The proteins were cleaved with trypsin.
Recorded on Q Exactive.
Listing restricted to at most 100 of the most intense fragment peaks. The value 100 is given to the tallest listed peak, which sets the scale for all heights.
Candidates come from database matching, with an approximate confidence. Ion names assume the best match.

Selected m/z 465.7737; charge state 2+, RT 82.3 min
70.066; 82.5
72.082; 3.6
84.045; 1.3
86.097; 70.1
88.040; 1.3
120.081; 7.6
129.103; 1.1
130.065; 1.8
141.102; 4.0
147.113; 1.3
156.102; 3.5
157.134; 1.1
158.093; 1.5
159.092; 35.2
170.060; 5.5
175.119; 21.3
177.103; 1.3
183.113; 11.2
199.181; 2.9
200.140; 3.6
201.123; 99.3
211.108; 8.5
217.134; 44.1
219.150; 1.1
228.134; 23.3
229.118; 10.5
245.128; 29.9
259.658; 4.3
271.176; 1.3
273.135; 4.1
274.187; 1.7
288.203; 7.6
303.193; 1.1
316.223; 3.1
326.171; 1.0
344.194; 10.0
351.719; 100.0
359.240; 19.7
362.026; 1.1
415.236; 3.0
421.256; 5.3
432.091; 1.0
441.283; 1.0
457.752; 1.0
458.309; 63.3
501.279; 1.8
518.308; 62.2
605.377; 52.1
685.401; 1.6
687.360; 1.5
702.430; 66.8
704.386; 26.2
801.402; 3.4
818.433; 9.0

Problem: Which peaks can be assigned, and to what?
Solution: 175.119: y1 +R; 288.203: y2 +L; 359.240: y3 +A; 458.309: y4 +V; 605.377: y5 +F; 303.193: y5++; 702.430: y6 +P; 351.719: y6++; 229.118: b2 +DI; 326.171: b3 +P; 158.093: y1-NH3; 271.176: y2-NH3; 441.283: y4-NH3; 685.401: y6-NH3; 211.108: b2-H2O; 88.040: a1; 201.123: a2; 217.134: int(PF-CO); 245.128: int(PF); 415.236: int(PFVA); 70.066: immonium P; 72.082: immonium V; 86.097: immonium L/I; 120.081: immonium F

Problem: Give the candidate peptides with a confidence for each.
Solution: DIPFVALR (prob. 99%)
Likely interfering peptide: LNWPFVR, 2+, precursor 466.26. Ions: 228.134: b2; 274.187: y2; 421.256: y3; 518.308: y4; 704.386: y5; 818.433: y6